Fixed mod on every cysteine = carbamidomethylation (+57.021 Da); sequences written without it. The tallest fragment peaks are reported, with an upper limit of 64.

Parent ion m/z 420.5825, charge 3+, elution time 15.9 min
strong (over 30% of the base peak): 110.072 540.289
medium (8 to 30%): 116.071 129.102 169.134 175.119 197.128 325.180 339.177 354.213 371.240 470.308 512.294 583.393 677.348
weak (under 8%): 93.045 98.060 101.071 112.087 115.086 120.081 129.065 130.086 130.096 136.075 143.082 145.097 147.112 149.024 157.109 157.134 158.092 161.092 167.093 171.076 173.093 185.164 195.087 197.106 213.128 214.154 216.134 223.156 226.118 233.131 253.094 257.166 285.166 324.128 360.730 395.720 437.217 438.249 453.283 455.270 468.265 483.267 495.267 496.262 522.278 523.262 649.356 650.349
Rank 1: RGAPTGHVVPIR
Reliability: 99%
Formula: C55H94N20O14; Calculated mass: 1258.7258 Da; Mass error: -0.1 ppm; Share of listed intensity explained: 64%; Observed mass: 1258.726 Da; Order taken from the database: R1-A3, P4-T5, P10-I11
Interpreted peaks:
101.071	int. GA-CO
110.072	imm(H)
112.087	imm(R-NH3)
129.065	int. GA
157.109	y(1)-H2O
158.092	y(1)-NH3
167.093	int. GH-CO
169.134	int. VP-CO
175.119	y(1)
195.087	int. GH
197.106	b(2)-NH3
197.128	int. VP
226.118	int. GAP
233.131	b(5)-H2O++
285.166	b(3)
339.177	b(7)++
360.730	y(6)++
438.249	b(9)++
455.270	a(5)
483.267	b(5)
512.294	a(6)
522.278	b(6)-H2O
523.262	b(6)-NH3
540.289	b(6)
583.393	y(5)
649.356	a(7)
677.348	b(7)

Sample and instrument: Sample origin: Hyphomicrobium sp. MC8b. Digestion: trypsin. Acquired on Q Exactive HF.